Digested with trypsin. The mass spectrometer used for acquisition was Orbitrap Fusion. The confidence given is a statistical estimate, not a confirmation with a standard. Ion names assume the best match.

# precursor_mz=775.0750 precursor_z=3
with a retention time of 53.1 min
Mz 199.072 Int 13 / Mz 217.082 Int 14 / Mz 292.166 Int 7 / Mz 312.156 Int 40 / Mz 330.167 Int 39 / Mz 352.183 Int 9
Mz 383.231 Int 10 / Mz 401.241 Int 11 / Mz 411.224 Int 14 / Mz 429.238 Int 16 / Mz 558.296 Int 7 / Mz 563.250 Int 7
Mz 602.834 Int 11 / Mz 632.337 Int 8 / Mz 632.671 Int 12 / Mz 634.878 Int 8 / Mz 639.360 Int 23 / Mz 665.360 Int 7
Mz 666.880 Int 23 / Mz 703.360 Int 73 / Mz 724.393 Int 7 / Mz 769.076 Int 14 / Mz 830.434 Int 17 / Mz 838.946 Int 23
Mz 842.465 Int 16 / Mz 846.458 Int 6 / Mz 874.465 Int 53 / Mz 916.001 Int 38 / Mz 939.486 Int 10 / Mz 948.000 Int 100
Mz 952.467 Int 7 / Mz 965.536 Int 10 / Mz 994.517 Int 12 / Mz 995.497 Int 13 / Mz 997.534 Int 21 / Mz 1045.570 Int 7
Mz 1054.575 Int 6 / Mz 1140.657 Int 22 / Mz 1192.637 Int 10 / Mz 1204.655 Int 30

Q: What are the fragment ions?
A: [(199.072, "b2-H2O"), (217.082, "b2"), (292.166, "int. YK"), (312.156, "b3-H2O"), (330.167, "b3"), (352.183, "y6(2+)"), (401.241, "a4"), (411.224, "b4-H2O"), (429.238, "b4"), (558.296, "b5-H2O"), (602.834, "y10(2+)"), (634.878, "y11-CH4SO(2+)"), (639.360, "y6-CH4SO"), (665.360, "b12(2+)"), (666.880, "y11(2+)"), (703.360, "y6"), (724.393, "y12(2+)"), (769.076, "parent-H2O(3+)"), (830.434, "y14-NH3(2+)"), (838.946, "y14(2+)"), (842.465, "y15-CH4SO(2+)"), (874.465, "y15(2+)"), (916.001, "y16-CH4SO(2+)"), (939.486, "y16-NH3(2+)"), (948.000, "y16(2+)"), (965.536, "y17-CH4SO(2+)"), (994.517, "y8"), (997.534, "y17(2+)"), (1045.570, "y18-NH3(2+)"), (1140.657, "y10-CH4SO"), (1204.655, "y10")]

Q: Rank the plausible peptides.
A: ESLVFAQTDKPIYKPGQM(ox)VR
Est. probability: 98%

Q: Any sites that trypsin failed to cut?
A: It has none.

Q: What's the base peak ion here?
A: m/z 948.000 = y16(2+); the last 16 residues (FAQTDKPIYKPGQMVR), charge 2+.

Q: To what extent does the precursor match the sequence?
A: By calculation the m/z is 775.0753, which means an error of -0.4 ppm.

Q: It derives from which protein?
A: Alpha-2-macroglobulin-P (A2m, Q6GQT1), residues 132 to 151.